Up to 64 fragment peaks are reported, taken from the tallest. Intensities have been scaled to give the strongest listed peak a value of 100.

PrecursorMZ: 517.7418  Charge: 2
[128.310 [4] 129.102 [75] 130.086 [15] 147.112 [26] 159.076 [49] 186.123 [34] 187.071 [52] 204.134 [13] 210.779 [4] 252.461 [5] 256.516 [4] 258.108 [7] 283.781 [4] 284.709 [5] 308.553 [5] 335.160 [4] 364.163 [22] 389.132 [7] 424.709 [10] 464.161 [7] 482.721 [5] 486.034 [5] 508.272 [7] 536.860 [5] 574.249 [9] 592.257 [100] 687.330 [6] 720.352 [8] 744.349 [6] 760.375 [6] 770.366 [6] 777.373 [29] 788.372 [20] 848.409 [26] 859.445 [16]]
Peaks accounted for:
147.112	y(1) +K
204.134	y(2) +G
364.163	y(3) +C(+57.02)
592.257	y(5) +PM
720.352	y(6) +K
777.373	y(7) +G
848.409	y(8) +A
424.709	y(8)(2+)
187.071	b(2) +DA
258.108	b(3) +A
129.102	y(1)-18
130.086	y(1)-17
186.123	y(2)-18
159.076	a(2)
389.132	int PMC(+57.02)
Candidates, best first:
1. DAAGKPMC(+57.02)GK (prob. 99%)
Formula: C41H71N13O14S2; Monoisotopic mass: 1033.4685 Da; Mass error: +0.5 ppm; Share of listed intensity explained: 78%; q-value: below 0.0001; Neutral mass: 1033.469 Da; Stretches of unproven order: D1-A2, P6-M7

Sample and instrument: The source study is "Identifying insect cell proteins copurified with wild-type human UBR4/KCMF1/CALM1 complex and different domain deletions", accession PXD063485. Organism: Trichoplusia ni. Conditions of this sample: strain: High Five cells; material: purified recombinant human UBR4/KCMF1/CALM1 complex with copurified insect proteins; extract: HisTrap affinity and size-exclusion purification. Proteolysis was carried out with trypsin. The fragmentation method was HCD, and the measurements were made on Orbitrap Exploris 480.